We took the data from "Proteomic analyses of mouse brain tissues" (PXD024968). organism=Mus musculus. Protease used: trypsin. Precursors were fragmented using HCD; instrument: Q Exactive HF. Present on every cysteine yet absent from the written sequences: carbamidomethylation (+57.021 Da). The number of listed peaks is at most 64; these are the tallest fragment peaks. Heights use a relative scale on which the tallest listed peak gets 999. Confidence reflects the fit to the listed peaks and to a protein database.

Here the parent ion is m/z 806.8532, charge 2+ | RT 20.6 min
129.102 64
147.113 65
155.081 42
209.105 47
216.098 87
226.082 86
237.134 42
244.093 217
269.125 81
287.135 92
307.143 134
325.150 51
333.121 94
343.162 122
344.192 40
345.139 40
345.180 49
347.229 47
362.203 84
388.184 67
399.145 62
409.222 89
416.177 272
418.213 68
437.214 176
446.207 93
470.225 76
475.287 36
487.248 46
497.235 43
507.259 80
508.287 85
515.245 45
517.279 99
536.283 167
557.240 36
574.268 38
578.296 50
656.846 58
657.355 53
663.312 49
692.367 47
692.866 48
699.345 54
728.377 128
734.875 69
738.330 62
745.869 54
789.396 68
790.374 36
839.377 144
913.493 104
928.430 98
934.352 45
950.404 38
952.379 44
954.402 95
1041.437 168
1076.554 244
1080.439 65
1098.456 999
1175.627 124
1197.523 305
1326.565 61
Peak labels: 147.113 y1 +K | 347.229 y3 +TV | 507.259 y4 +C | 578.296 y5 +A | 738.330 y6 +C | 839.377 y7 +T | 954.402 y8 +D | 1041.437 y9 +S | 1098.456 y10 +G | 1197.523 y11 +V | 1326.565 y12 +E | 287.135 b3 +ATN | 416.177 b4 +E | 515.245 b5 +V | 129.102 y1-H2O | 1080.439 y10-H2O | 155.081 b2-H2O | 269.125 b3-H2O | 497.235 b5-H2O | 388.184 a4 | 487.248 a5 | 216.098 internal-TN | 226.082 internal-NE-H2O | 244.093 internal-NE | 325.150 internal-NEV-H2O | 333.121 internal-TCA | 343.162 internal-NEV | 345.139 internal-TNE
Peptide matches: {"ATNEVGSDTCACTVK": 0.99}
Formula: C62H105N19O27S2
Precursor mass error: +3.1 ppm
Matched intensity: 56%
Bonds covered: 11 of 14
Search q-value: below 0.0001
From protein: Titin (Ttn, A2ASS6)
Organism: Mus musculus
Measured neutral mass: 1611.692 Da
Order not fixed by the main ion series: A1-N3, T13-V14
Another precursor seems to contribute: VEAHVYGKPNPICK, charge 2, m/z 806.42; its peaks: 307.143 y2 | 437.214 b4 | 517.279 y4 | 536.283 b5 | 699.345 b6 | 728.377 y6 | 913.493 y8 | 1076.554 y9 | 1175.627 y10